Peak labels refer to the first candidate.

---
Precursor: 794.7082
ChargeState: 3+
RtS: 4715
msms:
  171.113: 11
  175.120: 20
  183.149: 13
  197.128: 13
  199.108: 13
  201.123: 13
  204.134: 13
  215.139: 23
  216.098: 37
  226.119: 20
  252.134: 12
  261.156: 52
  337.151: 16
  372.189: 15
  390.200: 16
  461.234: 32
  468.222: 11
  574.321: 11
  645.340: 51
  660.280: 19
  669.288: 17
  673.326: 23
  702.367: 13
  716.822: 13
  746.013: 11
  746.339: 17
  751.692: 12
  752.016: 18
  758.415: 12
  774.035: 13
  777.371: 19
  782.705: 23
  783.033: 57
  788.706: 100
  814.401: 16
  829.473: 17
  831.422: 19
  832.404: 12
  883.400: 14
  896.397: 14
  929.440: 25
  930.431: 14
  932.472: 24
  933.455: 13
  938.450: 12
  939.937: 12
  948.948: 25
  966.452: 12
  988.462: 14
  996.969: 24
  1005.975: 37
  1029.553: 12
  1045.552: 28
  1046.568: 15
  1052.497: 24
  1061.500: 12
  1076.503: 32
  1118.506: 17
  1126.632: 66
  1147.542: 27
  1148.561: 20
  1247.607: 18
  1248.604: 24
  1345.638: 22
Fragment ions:
ion	m/z
y2	204.134
y3	261.156
y4	390.200
y5	461.234
y6	574.321
y8	831.422
y9	932.472
y10	1045.552
y12	1247.607
y17^2	948.948
y18^2	1005.975
y20^3	751.692
b3	372.189
b11^2	669.288
b17^2	996.969
b18^2	1061.500
b20^2	1118.506
y8-NH3	814.401
y16-H2O^2	883.400
y17-H2O^2	939.937
b4-H2O	468.222
b11-H2O^2	660.280
b12-H2O^2	716.822
b15-NH3^2	896.397
b17-NH3^2	988.462
a2	216.098
precursor-H2O^3	788.706
LT-H2O internal	197.128
IS internal	201.123
LT internal	215.139
y12 iso1	1248.604
Call: ENKNLQQEISDLTEQIAEGGK, carrying a calcium ion in place of two protons (+37.947 Da) at an undetermined site (90%)
Neutral mass: 2381.103 Da

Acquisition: The sample was taken from Mus musculus. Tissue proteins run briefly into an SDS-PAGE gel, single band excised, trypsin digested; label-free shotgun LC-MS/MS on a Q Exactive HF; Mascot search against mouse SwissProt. Digestion: trypsin. Instrument: Q Exactive HF; fragmentation: HCD.